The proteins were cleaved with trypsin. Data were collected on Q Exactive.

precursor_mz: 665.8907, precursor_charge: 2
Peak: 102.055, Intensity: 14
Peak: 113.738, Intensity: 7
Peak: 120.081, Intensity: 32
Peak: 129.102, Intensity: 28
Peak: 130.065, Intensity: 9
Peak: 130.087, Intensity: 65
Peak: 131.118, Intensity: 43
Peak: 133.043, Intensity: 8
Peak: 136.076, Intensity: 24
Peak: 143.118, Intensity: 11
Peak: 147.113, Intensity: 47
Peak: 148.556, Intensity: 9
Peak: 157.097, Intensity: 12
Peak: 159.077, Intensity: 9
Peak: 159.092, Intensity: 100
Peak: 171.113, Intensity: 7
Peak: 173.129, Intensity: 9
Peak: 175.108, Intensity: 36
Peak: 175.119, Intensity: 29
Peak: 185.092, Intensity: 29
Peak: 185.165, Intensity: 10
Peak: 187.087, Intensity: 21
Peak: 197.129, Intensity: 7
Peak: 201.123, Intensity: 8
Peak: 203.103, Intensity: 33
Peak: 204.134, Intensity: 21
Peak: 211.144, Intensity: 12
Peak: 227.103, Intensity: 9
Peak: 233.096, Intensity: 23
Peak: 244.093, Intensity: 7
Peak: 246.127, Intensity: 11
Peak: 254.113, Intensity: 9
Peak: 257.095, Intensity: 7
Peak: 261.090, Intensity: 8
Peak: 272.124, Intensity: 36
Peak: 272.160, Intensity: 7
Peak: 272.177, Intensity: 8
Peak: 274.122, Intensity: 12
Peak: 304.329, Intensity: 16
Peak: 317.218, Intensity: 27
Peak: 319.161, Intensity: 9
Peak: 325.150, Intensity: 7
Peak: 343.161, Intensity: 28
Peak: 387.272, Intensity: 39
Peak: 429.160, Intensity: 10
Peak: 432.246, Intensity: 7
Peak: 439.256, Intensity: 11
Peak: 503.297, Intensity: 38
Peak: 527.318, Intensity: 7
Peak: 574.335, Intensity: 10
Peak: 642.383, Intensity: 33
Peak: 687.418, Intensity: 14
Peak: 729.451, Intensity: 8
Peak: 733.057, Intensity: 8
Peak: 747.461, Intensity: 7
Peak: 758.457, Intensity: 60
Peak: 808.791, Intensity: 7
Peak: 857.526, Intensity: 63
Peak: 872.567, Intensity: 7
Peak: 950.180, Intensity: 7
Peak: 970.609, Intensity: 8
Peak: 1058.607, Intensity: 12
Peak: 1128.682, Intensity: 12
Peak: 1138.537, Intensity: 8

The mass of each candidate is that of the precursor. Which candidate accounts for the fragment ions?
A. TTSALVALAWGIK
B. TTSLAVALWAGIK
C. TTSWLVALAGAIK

A
Matching the b and y ions to the spectrum gives 10 for A, 8 for B and 3 for C.

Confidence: almost certain
Ions assigned:
129.102  y1-H2O+
130.087  y1-NH3+
143.118  internal VA-CO
147.113  y1+
159.077  internal SA
159.092  imm W
171.113  internal VA
175.108  a2+
185.092  b2-H2O+
203.103  b2+
272.124  b3-H2O+
272.160  internal SAL
317.218  y3+
343.161  b4-H2O+
503.297  y4+
574.335  y5+
687.418  y6+
758.457  y7+
857.526  y8+
970.609  y9+
1128.682  y11+